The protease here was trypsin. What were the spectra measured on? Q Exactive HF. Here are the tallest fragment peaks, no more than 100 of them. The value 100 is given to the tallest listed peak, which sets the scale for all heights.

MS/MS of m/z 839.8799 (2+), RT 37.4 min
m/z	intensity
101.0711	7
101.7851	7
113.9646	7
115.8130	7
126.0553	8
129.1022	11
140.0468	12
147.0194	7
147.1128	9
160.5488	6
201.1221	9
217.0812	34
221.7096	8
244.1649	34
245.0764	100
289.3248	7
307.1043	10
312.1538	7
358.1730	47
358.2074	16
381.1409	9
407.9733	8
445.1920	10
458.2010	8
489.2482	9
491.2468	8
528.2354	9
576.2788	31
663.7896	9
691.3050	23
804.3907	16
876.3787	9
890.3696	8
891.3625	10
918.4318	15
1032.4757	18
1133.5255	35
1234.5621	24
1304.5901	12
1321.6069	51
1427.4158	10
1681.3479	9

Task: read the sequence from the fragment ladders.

Precursor record: m/z 839.8799 | charge 2+ | neutral mass 1677.745 Da.

We read the y series from the C-terminus, starting from water plus a proton (19.018):
y1 147.1128: +128.0950 = K
y2 244.1649: +97.0521 = P
y3 358.2074: +114.0425 = N
y4 489.2482: +131.0408 = M
y5 576.2788: +87.0306 = S
y6 691.3050: +115.0262 = D
y7 804.3907: +113.0857 = L/I
y8 918.4318: +114.0411 = N
y9 1032.4757: +114.0439 = N
y10 1133.5255: +101.0498 = T
y11 1234.5621: +101.0366 = T
y12 1321.6069: +87.0448 = S
MH+ - last y ion: 357.15 = an unassigned stretch

b ladder, starting at 1.007 for a proton, read from the N-terminus:
b2 245.0764: +244.0691 = a gap consistent with D + E, or M(+15.99) + P
b4 445.1920: +200.1156 = a gap consistent with L/I + S, or T + V

b 245.0764 plus y 1321.6069 differs from the neutral mass plus two protons by 113.08 = L/I

Partial sequence: [244.0691 Da]LSTTNNLDSMNPK. Read L as L or I.

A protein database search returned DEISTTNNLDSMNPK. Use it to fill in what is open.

244.0691: DE, 244.070 by calculation
Calculated mass 1677.752 Da; observed 1677.745 Da.

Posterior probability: 0.99
Labelled peaks:
m/z 245.0764: b(2)
m/z 1321.6069: y(12)
m/z 1133.5255: y(10)
m/z 244.1649: y(2)
m/z 217.0812: a(2)
m/z 576.2788: y(5)
m/z 1234.5621: y(11)
m/z 691.3050: y(6)
m/z 1032.4757: y(9)
m/z 358.2074: y(3)
m/z 804.3907: y(7)
m/z 918.4318: y(8)
m/z 129.1022: y(1)-H2O
m/z 445.1920: b(4)
m/z 201.1221: internal IS
m/z 147.1128: y(1)
m/z 489.2482: y(4)